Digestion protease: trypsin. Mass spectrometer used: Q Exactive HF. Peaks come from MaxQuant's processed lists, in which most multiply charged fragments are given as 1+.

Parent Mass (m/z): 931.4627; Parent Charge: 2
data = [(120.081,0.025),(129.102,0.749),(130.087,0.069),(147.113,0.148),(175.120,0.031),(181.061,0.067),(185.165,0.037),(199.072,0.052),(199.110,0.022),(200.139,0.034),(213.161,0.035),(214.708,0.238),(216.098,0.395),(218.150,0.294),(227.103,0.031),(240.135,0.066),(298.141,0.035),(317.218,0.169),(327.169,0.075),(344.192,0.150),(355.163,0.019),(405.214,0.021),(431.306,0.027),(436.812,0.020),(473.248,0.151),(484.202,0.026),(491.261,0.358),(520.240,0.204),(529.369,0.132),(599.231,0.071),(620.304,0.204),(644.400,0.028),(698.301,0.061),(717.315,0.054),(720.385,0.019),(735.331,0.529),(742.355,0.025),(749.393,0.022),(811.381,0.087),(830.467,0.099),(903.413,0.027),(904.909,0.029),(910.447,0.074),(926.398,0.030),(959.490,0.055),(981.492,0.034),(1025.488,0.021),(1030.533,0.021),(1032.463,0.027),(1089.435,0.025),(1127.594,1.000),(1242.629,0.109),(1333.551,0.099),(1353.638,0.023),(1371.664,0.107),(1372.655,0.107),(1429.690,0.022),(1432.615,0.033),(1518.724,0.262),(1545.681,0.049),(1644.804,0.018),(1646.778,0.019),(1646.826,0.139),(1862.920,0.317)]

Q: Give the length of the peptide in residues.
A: A total of 17 residues.

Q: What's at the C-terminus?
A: Lysine, symbol K.

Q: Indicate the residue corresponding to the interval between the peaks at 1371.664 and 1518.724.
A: The match is phenylalanine (F): gap 147.060, residue mass 147.068.

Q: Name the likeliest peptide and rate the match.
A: SQKFEDPAEGEDVLVAK - 99%

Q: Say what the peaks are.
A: {"147.113": "y1", "218.150": "y2", "317.218": "y3", "529.369": "y5", "644.400": "y6", "830.467": "y8", "1030.533": "y10", "1127.594": "y11", "1242.629": "y12", "1371.664": "y13", "1518.724": "y14", "1646.826": "y15", "216.098": "b2", "344.192": "b3", "491.261": "b4", "620.304": "b5", "735.331": "b6", "903.413": "b8", "1032.463": "b9", "1333.551": "b12", "1432.615": "b13", "129.102": "y1-H2O", "130.087": "y1-NH3", "200.139": "y2-H2O", "1353.638": "y13-H2O", "199.072": "b2-NH3", "327.169": "b3-NH3", "473.248": "b4-H2O", "717.315": "b6-H2O", "185.165": "internal VL-CO", "213.161": "internal VL", "298.141": "internal PAE", "355.163": "internal PAEG", "405.214": "internal KFE", "484.202": "internal PAEGE", "520.240": "internal KFED", "599.231": "internal PAEGED", "120.081": "F immonium"}

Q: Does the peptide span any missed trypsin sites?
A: Uncut after K3; total 1.

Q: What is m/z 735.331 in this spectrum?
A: m/z 735.331 is identified as b6, representing the first 6 residues (SQKFED), charge 1+.

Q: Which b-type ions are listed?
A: b2, b3, b4, b5, b6, b8, b9, b12 and b13.